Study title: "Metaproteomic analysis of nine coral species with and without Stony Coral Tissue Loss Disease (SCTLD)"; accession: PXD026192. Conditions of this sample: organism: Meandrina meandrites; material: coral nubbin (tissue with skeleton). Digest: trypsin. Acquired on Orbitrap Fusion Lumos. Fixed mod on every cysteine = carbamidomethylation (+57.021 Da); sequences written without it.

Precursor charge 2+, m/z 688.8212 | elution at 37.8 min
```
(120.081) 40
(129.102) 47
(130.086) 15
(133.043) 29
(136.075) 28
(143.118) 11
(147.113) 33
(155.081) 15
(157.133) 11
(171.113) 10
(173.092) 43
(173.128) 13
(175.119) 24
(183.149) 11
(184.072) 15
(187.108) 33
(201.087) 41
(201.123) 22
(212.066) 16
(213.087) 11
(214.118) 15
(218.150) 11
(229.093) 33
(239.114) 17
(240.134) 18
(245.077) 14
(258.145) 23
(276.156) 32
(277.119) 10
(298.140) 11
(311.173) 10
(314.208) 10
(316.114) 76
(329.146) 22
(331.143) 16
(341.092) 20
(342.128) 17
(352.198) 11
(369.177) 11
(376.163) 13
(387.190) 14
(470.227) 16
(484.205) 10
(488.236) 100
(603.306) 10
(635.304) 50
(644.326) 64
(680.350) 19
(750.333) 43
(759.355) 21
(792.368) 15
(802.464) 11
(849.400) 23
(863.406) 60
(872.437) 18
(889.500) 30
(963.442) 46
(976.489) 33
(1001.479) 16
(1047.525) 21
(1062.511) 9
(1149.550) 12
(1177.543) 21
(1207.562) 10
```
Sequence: NNFEIDPEAAEK [confident, 99%]
Modifications: none | Elemental formula: C59H89N15O23 | Bonds covered: 7 of 11 | Observed mass: 1375.628 Da | Stretches of unproven order: P7-A10
Ions assigned: 120.08 is Imm-F; 129.10 is y1-H2O; 130.09 is y1-NH3; 147.11 is y1; 212.07 is b2-NH3; 229.09 is b2; 258.15 is y2-H2O; 276.16 is y2; 298.14 is internal-PEA; 342.13 is internal-DPE; 369.18 is internal-PEAA; 376.16 is b3; 644.33 is y6; 759.36 is y7; 872.44 is y8; 1001.48 is y9